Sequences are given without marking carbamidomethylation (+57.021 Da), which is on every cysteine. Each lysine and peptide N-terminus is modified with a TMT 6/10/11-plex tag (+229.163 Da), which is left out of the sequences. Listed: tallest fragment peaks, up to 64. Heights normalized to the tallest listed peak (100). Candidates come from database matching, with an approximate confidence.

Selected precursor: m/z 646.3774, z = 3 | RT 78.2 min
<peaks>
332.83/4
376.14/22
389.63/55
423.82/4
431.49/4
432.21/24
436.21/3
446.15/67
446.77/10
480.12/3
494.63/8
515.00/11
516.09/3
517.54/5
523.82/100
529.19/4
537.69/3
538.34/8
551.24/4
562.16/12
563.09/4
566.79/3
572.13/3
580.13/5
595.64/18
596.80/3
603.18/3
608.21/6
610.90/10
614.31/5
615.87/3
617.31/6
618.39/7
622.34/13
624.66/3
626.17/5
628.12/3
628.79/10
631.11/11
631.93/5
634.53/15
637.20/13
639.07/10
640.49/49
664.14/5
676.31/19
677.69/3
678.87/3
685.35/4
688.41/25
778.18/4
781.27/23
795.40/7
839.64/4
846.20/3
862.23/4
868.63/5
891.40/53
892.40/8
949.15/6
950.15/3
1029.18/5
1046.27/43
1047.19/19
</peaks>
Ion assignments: 376.14 is y1 +K | 562.16 is y2 +W | 676.31 is y3 +N | 1046.27 is y6 +PSW | 523.82 is y6++ | 637.20 is y8++ +NI | 551.24 is b3 +AHL | 389.63 is b5++ +LN | 891.40 is b6 +I | 446.15 is b6++ | 494.63 is b7++ +P | 538.34 is b8++ +S | 631.11 is b9++ +W | 688.41 is b10++ +N | 781.27 is b11++ +W | 622.34 is b9-H2O++ | 640.49 is prec-H2O+++ | 563.09 is y2 iso1 | 892.40 is b6 iso1 | 1047.19 is y6 iso1
Possible sequences:
- AHLLNIPSWNWK, probability 0.99
Mods: only the fixed ones | Chemical formula: C87[13C]8H143N21[15N]2O20 | Precursor mass error: +0.8 ppm | Explained intensity: 68% | Backbone bonds with an ion: 9 of 11 | Taxon: Mus musculus | Residues whose order the peaks leave open: A1-L3

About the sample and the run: The sample comes from Mus musculus. Protein cleavage by trypsin. These are CID spectra. The fragment scans are low resolution (about ±0.5 m/z).